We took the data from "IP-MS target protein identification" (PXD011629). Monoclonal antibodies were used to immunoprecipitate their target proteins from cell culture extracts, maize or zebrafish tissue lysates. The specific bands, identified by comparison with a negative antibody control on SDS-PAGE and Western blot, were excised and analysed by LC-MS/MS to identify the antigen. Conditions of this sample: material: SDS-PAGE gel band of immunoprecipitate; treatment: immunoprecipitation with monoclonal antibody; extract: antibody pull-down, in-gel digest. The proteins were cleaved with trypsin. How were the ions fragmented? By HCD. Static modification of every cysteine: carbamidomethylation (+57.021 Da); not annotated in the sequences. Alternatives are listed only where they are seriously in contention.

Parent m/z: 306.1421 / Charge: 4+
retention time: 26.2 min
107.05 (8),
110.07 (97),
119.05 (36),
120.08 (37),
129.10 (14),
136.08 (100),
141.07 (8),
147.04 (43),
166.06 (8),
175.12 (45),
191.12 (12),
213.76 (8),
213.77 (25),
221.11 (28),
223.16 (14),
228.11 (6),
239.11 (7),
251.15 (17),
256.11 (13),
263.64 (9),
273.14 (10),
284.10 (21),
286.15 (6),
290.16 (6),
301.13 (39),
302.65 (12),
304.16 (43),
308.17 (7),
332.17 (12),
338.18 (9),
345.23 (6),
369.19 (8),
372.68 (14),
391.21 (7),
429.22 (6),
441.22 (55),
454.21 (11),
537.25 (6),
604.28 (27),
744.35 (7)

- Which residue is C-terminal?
  Arginine (R)

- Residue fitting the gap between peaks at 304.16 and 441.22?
  The interval measures 137.06 and matches histidine (H), residue mass 137.06.

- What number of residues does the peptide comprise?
  9 residues in total.

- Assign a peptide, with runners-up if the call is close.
  1. YHLGM(+15.99)YHER: 99%

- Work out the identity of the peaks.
  - imm(Y), 136.08
- imm(H), 110.07
- y3, 441.22
- y1, 175.12
- y2, 304.16
- b2, 301.13
- y3²⁺, 221.11
- y4, 604.28
- HL internal, 251.15
- HL-CO internal, 223.16
- y4²⁺, 302.65
- a2, 273.14
- y6-CH4SO, 744.35
- HLG internal, 308.17
- y2-H2O, 286.15